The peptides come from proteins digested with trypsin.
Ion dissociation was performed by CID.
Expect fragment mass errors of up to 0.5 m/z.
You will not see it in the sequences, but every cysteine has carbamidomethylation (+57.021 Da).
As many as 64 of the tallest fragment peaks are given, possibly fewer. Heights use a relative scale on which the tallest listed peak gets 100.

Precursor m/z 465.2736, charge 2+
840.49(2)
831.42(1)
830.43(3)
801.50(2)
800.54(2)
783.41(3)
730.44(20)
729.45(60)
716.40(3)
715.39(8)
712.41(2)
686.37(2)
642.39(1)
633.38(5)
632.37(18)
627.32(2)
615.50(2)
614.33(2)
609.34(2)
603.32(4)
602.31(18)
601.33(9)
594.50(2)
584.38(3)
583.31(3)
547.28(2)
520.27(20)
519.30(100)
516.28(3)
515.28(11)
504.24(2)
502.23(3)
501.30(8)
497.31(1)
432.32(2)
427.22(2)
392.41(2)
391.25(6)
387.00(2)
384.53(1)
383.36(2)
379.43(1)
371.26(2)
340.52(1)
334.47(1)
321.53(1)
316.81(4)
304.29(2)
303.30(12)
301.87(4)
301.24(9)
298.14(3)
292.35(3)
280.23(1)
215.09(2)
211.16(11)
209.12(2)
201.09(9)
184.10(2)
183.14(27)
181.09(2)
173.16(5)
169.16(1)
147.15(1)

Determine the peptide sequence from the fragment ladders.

Precursor m/z 465.2736 at 2+ works out to 928.533 Da neutral mass.

y series | from C-terminus | start H2O + H+ (19.018):
y2 303.30: +284.28 = perhaps F + H, or H + M(+15.99), or K/Q + R (order unknown)
y3 432.32: +129.02 = E
y4 519.30: +86.98 = S
y5 632.37: +113.07 = L/I
y6 729.45: +97.08 = P
y7 830.43: +100.98 = T
What is left from the last y ion to MH+: 99.11 = V

b series, read from the N-terminus, beginning at a proton (1.007):
b2 201.09: +200.08 = perhaps A + E, or L/I + S, or T + V (order unknown)
b3 298.14: +97.05 = P
b 627.32: +329.18 = residues left unassigned
b 783.41: +156.09 = R
From the last b ion to the whole peptide (MH+ - H2O): 128.12 = K/Q

Matched peptide: VTPISERK. Calculated mass: 928.534 Da. The masses do not tell L from I or K from Q, so that choice is not read from the ladders.

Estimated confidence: near certain, 99%
Ions assigned: [(303.30, "y2"), (432.32, "y3"), (519.30, "y4"), (632.37, "y5"), (316.81, "y5(2+)"), (729.45, "y6"), (830.43, "y7"), (201.09, "b2"), (298.14, "b3"), (627.32, "b6"), (783.41, "b7"), (501.30, "y4-H2O"), (614.33, "y5-H2O"), (183.14, "b2-H2O"), (173.16, "a2"), (520.27, "y4+i"), (633.38, "y5+i"), (730.44, "y6+i"), (831.42, "y7+i")]